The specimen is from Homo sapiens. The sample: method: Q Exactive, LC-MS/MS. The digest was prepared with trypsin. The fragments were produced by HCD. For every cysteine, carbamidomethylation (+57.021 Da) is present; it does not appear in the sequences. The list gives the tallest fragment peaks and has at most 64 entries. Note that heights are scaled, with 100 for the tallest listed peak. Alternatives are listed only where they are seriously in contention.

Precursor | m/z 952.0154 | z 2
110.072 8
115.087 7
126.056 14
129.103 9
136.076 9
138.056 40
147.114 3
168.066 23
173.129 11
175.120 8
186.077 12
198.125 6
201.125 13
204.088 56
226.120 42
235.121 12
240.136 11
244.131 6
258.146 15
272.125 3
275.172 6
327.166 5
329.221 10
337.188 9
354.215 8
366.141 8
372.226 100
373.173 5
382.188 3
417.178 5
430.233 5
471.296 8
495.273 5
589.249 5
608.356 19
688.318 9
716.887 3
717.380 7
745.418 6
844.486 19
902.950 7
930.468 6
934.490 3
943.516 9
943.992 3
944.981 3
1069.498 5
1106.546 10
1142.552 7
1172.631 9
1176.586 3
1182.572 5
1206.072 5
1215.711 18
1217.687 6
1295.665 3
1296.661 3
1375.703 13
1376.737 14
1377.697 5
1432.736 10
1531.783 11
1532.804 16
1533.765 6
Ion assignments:
110.07: imm H
129.10: y1-H2O
147.11: y1
173.13: a2
201.13: b2
240.14: b3-H2O
258.15: b3
272.13: int GVD
275.17: y2
354.22: y3-H2O
372.23: y3
373.17: int TGVD
382.19: int PHF
471.30: y4
495.27: int PHFI
608.36: y5
688.32: b7
745.42: int PHFIIH
1069.50: b10
1182.57: b11
1215.71: y10
1295.67: b12
1296.66: b12 isotope
1432.74: b13
1531.78: b14
Sequence: VTGVDTDPHFIIHVPQK (0.99)
PTMs: none; Chemical formula: C87H135N23O25; Error: +8.6 ppm; Source protein: Inter-alpha-trypsin inhibitor heavy chain H1 (ITIH1, P19827); Protein positions: 666-682; Order not shown by the fragments: V1-T2, V4-D7, P8-F10